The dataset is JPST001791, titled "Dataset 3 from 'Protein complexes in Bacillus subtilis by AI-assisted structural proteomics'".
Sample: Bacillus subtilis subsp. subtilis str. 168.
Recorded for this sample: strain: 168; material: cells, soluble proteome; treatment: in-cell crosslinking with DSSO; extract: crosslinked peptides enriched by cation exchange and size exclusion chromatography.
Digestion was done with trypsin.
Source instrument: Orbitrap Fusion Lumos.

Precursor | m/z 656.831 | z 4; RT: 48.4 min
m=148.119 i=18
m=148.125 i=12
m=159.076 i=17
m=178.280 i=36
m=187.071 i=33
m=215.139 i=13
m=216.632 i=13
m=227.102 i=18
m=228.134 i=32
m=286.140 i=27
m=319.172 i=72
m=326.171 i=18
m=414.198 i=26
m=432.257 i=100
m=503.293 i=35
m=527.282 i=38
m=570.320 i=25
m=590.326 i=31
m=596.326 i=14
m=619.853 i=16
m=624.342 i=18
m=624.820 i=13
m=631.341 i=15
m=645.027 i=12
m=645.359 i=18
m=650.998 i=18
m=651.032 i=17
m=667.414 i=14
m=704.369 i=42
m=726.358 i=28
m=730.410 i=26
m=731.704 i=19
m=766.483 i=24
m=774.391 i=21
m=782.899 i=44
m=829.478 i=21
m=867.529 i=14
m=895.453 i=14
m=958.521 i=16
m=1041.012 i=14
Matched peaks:
y3 319.172
y4 432.257
y4++ 216.632
y5 503.293
y6 590.326
y7 704.369
b2 187.071
b3 286.140
b4 414.198
b5 527.282
b15++ 774.391
b17++ 895.453
y14-H2O++ 726.358
y15-H2O++ 782.899
y20-NH3++ 1041.012
a2 159.076
internal-TI 215.139
internal-VQ 228.134
Call: GEVQIGEDTIIGPHTEIMNSAIGSR
Match confidence: very likely, 90%
Not ruled out: none close
Modified residues: none | Calculated mass: 2623.2912 Da | Bonds covered: 11 of 24 | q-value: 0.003 | Protein: Bifunctional protein GlmU (glmU, P14192) | Precursor neutral mass: 2623.295 Da